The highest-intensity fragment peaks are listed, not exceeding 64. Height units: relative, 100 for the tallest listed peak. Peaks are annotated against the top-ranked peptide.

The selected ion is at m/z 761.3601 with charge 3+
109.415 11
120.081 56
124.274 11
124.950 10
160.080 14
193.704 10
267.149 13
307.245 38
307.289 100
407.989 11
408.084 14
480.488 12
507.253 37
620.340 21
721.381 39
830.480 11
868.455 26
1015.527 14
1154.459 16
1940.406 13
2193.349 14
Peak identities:
120.081 imm(F)
507.253 y5
620.340 y6
721.381 y7
868.455 y8
1015.527 y9
1154.459 b10
Proposed peptide: MTAEADKDYELFFTLTSSGR
Certainty: 90%
Molecular formula: C100H152N24O35S; Calculated mass: 2281.0573 Da; Share of listed intensity explained: 43%; Bond coverage: 6 of 19; Residues the ladder does not order: M1-E10, T16-R20

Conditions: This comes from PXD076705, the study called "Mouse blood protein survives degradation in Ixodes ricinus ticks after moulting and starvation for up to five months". The material is from Ixodes ricinus. The study asks whether mouse blood proteins taken up by Ixodes ricinus larvae persist through moulting into nymphs and during later starvation, which is relevant to alpha-Gal sensitisation by ticks. Larvae were fed on mice and moulted into nymphs, and pooled nymphs were analysed at 0, 10 and 20 weeks of starvation. Unfed larvae served as the negative control. Pooled ticks were crushed in PBS with protease inhibitor, then reduced, alkylated and cleaned by SP3. Trypsin/Lys-C digest; nano C18 LC with a 66 min gradient; Q Exactive data-dependent acquisition, top 12. Conditions of this sample: material: whole tick protein extract (pooled ticks). Protease for the digest: trypsin. Peptides were fragmented with HCD and the spectra were recorded on Q Exactive HF.